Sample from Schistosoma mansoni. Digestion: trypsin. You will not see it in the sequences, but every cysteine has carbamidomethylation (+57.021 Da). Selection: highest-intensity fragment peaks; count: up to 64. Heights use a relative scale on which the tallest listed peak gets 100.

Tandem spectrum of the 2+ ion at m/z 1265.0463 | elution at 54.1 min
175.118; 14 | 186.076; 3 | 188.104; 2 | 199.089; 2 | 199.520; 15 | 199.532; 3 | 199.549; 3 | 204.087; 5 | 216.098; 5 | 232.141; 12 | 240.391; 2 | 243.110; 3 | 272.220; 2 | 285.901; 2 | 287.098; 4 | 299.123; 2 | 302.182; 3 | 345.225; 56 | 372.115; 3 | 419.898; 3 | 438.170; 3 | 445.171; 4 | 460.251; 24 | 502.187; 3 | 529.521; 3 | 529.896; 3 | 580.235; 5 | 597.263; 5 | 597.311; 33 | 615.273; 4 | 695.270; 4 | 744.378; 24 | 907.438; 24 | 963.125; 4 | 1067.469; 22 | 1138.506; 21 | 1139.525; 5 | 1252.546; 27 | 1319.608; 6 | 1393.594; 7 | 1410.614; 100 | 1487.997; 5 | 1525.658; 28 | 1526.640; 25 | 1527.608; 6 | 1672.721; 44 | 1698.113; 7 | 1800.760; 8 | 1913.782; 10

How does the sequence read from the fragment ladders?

Neutral precursor mass: 2528.078 Da, from m/z 1265.0463 at charge 2+.

The y ladder begins at 19.018 (water plus a proton) and is read from the C-terminus:
y1 175.118: +156.100 = R
y2 232.141: +57.023 = G
y3 345.225: +113.084 = L/I
y4 460.251: +115.026 = D
y5 597.311: +137.060 = H
y6 744.378: +147.067 = F
y7 907.438: +163.060 = Y
y8 1067.469: +160.031 = C(+57.02)
y9 1138.506: +71.037 = A
y10 1252.546: +114.040 = N
y12 1410.614: +158.068 = maybe A + S, or G + T; order not shown
y13 1525.658: +115.044 = D
y14 1672.721: +147.063 = F
y15 1800.760: +128.039 = Q
From: last y ion; to: whole peptide (MH+); difference: 728.33 = a stretch of undetermined residues

Beginning at a proton (1.007), read the b ions from the N-terminus:
b2 216.098: +215.091 = maybe N + T, or Q + S; order not shown
b4 445.171: +229.073 = maybe D + N; order not shown
b5 502.187: +57.016 = G
b6 615.273: +113.086 = L/I

From b 615.273, y 1800.760 and the neutral mass: 114.06 = N

Result: <gap 215.091><gap 229.073>GLNQFD<gap 158.068>NACYFHDLGR, incomplete where a mass is shown. L stands for leucine or isoleucine, which have the same mass.

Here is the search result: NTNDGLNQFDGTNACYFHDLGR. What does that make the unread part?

Gap 215.091 -> NT (215.091)
Gap 229.073 -> ND (229.070)
Gap 158.068 -> GT (158.069)
Total: 2528.077 Da calculated, 2528.078 Da from the precursor.

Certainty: 0.99
Labelled peaks: y(1) = 175.118 | a(2) = 188.104 | b(2) = 216.098 | y(2) = 232.141 | internal NQ = 243.110 | internal NDG = 287.098 | y(3) = 345.225 | b(4) = 445.171 | y(4) = 460.251 | b(5) = 502.187 | b(6)-H2O = 597.263 | y(5) = 597.311 | b(6) = 615.273 | y(6) = 744.378 | y(7) = 907.438 | y(8) = 1067.469 | y(9) = 1138.506 | y(10) = 1252.546 | y(12)-NH3 = 1393.594 | y(12) = 1410.614 | y(13) = 1525.658 | y(14) = 1672.721 | y(15) = 1800.760